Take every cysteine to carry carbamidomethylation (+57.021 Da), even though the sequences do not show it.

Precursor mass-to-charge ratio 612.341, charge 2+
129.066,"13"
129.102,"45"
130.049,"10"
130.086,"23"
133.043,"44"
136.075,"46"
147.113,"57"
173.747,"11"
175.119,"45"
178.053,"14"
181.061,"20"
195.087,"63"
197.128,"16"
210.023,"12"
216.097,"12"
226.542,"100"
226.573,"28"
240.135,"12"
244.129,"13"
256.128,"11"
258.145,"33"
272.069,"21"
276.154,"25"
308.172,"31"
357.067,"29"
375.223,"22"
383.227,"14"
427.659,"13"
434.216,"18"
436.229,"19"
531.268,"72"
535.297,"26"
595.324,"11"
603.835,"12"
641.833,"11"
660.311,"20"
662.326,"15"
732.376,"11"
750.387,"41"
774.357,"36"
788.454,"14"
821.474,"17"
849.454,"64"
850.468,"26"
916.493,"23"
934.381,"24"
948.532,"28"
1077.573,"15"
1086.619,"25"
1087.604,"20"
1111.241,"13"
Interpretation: HGIQVSQVVEK
Conf.: 0.99
Bonds covered: 9 of 10
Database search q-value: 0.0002
Species: Fervidobacterium changbaicum
Precursor neutral mass: 1222.667 Da
Order taken from the database: S6-Q7
Fragment ions:
b8 849.454
b2 195.087
y1 147.113
y1-H2O 129.102
b7 750.387
y2-H2O 258.145
b3 308.172
b9 948.532
b5 535.297
y2 276.154
y10 1086.619
y8 916.493
y1-NH3 130.086
y3 375.223
b4 436.229
b10 1077.573
y7 788.454
parent-NH3^2+ 603.835
b7-H2O 732.376

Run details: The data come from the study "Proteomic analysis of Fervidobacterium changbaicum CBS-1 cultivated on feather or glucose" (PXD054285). The sample is from Fervidobacterium changbaicum. Conditions of this sample: strain: CBS-1; genome: CP026721. The peptides come from proteins digested with trypsin. The peptides were measured on Orbitrap Exploris 480.